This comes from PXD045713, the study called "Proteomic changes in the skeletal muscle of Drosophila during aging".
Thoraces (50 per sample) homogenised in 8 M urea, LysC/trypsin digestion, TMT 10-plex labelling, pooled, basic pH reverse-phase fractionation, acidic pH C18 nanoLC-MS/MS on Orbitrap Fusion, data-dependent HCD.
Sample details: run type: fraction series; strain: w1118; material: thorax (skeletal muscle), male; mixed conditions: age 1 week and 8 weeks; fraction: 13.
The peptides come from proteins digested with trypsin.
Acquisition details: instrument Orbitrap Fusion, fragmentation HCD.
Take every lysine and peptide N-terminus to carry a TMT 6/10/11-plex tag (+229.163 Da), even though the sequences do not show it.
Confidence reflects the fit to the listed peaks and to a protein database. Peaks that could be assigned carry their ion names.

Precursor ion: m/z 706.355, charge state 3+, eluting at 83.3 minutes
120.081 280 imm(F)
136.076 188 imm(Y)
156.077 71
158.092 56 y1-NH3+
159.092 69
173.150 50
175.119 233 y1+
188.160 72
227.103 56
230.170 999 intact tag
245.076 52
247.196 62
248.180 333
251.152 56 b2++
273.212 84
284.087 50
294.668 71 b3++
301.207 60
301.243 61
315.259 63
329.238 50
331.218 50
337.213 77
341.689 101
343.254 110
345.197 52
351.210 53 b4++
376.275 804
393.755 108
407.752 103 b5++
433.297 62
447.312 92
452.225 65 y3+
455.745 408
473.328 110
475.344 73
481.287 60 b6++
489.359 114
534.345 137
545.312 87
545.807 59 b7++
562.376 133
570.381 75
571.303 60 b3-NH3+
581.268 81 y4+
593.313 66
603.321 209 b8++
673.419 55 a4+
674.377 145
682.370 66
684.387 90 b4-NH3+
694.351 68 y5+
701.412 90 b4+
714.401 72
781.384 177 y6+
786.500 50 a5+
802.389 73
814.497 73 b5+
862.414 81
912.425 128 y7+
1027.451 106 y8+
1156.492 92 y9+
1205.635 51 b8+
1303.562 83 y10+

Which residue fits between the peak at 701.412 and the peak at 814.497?
A difference of 113.085 is observed; it matches leucine or isoleucine (L/I), residue mass 113.084.

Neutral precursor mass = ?
From (m/z − 1.00728) × 3 we get 2116.043 Da.

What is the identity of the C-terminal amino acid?
R, that is, arginine.

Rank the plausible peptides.
RDSIIFEDMSLENYR [0.99]

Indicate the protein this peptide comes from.
AT04450p (CG11891, Q8T4C5), residues 136 to 150 (other genes whose proteins hold it: 1).

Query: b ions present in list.
b2, b3, b4, b5, b6, b7 and b8.

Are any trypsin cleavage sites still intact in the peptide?
Missed cleavages: 1; C-terminal to R1.

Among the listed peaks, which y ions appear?
y1, y3, y4, y5, y6, y7, y8, y9 and y10.